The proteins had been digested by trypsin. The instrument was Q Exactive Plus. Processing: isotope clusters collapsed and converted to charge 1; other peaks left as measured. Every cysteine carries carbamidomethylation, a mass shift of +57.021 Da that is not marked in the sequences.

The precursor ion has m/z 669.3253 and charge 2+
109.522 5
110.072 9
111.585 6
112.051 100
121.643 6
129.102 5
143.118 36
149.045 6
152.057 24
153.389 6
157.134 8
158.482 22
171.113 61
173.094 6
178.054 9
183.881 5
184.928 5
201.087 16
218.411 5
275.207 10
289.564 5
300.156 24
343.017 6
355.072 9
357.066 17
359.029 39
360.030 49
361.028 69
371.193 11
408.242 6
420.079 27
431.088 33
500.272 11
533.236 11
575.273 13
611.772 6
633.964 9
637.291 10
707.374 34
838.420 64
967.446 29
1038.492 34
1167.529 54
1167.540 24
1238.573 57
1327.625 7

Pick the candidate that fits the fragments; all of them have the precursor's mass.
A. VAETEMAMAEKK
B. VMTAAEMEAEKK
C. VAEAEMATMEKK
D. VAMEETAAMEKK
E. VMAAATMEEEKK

C, namely VAEAEMATMEKK.

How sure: very strong, 99%
Peak identities: 129.102 y1-H2O; 143.118 a2; 171.113 b2; 275.207 y2; 300.156 b3; 371.193 b4; 575.273 y10-H2O^2+; 707.374 y6; 838.420 y7; 967.446 y8; 1038.492 y9; 1167.540 y10; 1238.573 y11